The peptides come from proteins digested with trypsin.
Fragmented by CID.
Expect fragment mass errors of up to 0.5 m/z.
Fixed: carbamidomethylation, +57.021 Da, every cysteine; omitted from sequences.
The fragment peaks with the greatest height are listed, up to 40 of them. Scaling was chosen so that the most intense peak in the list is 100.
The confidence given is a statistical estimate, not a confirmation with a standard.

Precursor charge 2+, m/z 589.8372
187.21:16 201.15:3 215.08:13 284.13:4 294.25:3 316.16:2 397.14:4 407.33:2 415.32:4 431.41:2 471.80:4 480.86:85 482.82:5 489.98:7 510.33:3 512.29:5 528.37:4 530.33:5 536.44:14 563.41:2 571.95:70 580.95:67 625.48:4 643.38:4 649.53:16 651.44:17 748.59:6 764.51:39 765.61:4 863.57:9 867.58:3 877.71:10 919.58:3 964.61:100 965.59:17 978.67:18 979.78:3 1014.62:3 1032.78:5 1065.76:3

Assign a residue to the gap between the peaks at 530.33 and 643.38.
The observed gap, 113.05, agrees with the residue mass of leucine or isoleucine (L/I), 113.08.

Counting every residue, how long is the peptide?
10 residues.

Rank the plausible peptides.
TITDVIELFK (0.98)

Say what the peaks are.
{"294.25": "y2", "407.33": "y3", "536.44": "y4", "649.53": "y5", "748.59": "y6", "863.57": "y7", "964.61": "y8", "482.82": "y8 2+", "215.08": "b2", "431.41": "b4", "530.33": "b5", "643.38": "b6", "1032.78": "b9", "512.29": "b5-H2O", "625.48": "b6-H2O", "867.58": "b8-H2O", "1014.62": "b9-H2O", "187.21": "a2", "580.95": "parent-H2O 2+", "965.59": "y8 iso1"}

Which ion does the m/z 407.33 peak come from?
m/z 407.33, ion y3, the last 3 residues (LFK), charge 1+.

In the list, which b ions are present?
b2, b4, b5, b6 and b9.

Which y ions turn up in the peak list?
y2, y3, y4, y5, y6, y7 and y8.

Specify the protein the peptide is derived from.
Methylthioribose kinase (mtnK, O31663), residues 383 to 392.